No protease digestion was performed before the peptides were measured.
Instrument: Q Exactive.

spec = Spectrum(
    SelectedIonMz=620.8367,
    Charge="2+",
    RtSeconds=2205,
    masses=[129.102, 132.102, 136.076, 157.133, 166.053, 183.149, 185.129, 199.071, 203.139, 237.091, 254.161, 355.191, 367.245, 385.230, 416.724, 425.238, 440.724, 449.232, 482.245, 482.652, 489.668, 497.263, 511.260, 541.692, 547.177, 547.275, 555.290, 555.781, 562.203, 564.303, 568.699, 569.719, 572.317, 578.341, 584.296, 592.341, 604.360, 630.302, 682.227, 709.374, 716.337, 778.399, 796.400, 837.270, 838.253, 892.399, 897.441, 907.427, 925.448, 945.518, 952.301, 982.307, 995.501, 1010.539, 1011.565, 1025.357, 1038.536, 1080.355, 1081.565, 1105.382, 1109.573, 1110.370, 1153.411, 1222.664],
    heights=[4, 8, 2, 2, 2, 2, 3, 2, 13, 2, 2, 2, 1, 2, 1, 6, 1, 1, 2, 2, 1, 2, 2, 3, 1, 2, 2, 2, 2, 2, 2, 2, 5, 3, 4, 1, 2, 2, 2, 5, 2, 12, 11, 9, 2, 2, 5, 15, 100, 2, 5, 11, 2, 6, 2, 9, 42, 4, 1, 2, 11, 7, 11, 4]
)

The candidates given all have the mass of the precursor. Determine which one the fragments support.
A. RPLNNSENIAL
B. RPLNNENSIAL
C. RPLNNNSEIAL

C.

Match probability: 99%
Fragment ions: 925.448 -> b8+, 1038.536 -> b9+, 203.139 -> y2+, 778.399 -> b7-H2O+, 1109.573 -> b10+, 796.400 -> b7+, 132.102 -> y1+, 1010.539 -> a9+, 709.374 -> b6+, 185.129 -> y2-H2O+, 355.191 -> b6++, 555.290 -> b10++, 254.161 -> b2+, 511.260 -> b9-NH3++, 367.245 -> b3+